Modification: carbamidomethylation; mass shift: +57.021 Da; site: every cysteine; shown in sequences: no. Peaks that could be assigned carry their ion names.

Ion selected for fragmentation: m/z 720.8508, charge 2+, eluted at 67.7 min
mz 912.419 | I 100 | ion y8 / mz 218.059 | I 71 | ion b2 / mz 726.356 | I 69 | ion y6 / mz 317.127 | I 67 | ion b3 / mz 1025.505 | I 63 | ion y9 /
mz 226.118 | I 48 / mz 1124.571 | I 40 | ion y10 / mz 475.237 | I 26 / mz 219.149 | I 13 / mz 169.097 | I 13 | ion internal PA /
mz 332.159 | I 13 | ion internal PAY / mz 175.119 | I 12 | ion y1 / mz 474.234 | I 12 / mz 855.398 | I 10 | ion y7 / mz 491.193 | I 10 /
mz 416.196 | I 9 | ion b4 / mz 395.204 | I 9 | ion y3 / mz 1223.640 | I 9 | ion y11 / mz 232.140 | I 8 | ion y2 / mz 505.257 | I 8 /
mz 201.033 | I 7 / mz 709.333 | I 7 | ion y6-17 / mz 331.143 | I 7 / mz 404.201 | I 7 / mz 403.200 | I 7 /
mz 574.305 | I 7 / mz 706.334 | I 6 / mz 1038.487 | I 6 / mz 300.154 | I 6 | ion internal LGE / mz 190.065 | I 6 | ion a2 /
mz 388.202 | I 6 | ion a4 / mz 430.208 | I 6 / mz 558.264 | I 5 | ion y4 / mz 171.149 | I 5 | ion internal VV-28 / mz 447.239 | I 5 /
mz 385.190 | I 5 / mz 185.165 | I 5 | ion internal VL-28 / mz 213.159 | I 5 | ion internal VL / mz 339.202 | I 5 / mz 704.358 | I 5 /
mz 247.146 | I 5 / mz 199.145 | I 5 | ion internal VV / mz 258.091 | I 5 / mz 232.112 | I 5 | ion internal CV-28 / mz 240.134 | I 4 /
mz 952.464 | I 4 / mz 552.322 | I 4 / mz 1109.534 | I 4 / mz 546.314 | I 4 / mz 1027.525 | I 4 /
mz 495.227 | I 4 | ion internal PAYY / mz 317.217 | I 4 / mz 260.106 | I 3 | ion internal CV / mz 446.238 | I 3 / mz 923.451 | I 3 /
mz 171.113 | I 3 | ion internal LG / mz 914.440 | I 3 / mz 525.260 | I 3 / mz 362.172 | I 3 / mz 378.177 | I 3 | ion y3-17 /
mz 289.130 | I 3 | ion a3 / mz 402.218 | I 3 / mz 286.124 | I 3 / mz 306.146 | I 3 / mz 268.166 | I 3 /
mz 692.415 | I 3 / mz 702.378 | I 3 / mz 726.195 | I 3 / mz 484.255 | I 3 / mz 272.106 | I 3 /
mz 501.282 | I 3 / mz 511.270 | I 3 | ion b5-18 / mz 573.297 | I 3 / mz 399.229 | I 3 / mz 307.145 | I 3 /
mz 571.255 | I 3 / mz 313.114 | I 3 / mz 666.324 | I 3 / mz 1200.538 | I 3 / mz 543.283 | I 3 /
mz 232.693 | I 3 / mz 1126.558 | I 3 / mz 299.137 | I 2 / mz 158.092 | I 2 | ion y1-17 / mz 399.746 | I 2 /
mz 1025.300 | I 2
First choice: GCVVLGEPAYYGR
Confidence: almost certain, 99%
Alternative assignments: -
Modified residues: only the fixed ones
Theoretical neutral mass: 1439.6867 Da
Error: +0.2 ppm
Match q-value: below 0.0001
Protein match: GCN5-related N-acetyltransferase (Rmet_4740, Q1LE24)
Location: 113-125
Organism: Cupriavidus metallidurans
Observed mass: 1439.687 Da
Residues whose order the peaks leave open: G1-C2, P8-A9

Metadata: Sample species: Cupriavidus metallidurans CH34. Cupriavidus metallidurans CH34 and its plasmid-free derivative AE104 were challenged with a toxic metal mix or starved of metals with EDTA and compared with untreated controls. Label-free bottom-up proteomics measured the proteome changes after 3 hours (1.5 cell duplications), in soluble and membrane fractions. Sample conditions: medium: Tris-buffered mineral salt medium with sodium gluconate. Proteolytic enzyme: trypsin. The fragmentation method was HCD, and the measurements were made on Orbitrap Exploris 480.